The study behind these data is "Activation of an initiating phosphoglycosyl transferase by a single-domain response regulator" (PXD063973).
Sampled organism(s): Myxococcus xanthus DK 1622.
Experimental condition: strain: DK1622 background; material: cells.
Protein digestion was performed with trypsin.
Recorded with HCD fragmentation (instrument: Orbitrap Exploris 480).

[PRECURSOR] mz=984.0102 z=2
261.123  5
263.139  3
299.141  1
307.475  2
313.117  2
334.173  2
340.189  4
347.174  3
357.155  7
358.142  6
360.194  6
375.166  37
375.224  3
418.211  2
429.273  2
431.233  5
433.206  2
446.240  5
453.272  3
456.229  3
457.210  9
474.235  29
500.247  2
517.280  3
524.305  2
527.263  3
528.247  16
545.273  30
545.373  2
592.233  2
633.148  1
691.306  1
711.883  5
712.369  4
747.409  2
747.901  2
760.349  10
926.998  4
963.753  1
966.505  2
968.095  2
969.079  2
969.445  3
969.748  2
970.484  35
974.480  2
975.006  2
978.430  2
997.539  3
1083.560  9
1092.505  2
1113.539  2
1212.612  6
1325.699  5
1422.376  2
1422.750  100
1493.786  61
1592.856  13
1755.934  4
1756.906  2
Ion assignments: 433.206 (y3), 760.349 (y6), 970.484 (y8), 1083.560 (y9), 1212.612 (y10), 1325.699 (y11), 1422.750 (y12), 711.883 (y12++), 1493.786 (y13), 1592.856 (y14), 1755.934 (y15), 926.998 (y16++), 375.166 (b3), 474.235 (b4), 545.273 (b5), 997.539 (b9), 357.155 (b3-H2O), 358.142 (b3-NH3), 456.229 (b4-H2O), 457.210 (b4-NH3), 527.263 (b5-H2O), 528.247 (b5-NH3), 347.174 (a3), 446.240 (a4), 517.280 (a5), 975.006 (precursor-H2O++), 261.123 (int. PY), 263.139 (int. YV), 340.189 (int. PIE), 360.194 (int. PYV), 431.233 (int. PYVA), 453.272 (int. PIEL)
Candidate peptides: {"NPYVAPIELPLPTEEER": 0.99}
Molecular formula: C89H139N21O29
Bond coverage: 11 of 16
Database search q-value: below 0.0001
Protein's organism: Myxococcus xanthus
Precursor neutral mass: 1966.006 Da
Order not shown by the fragments: P10-L11, P12-E14, E15-R17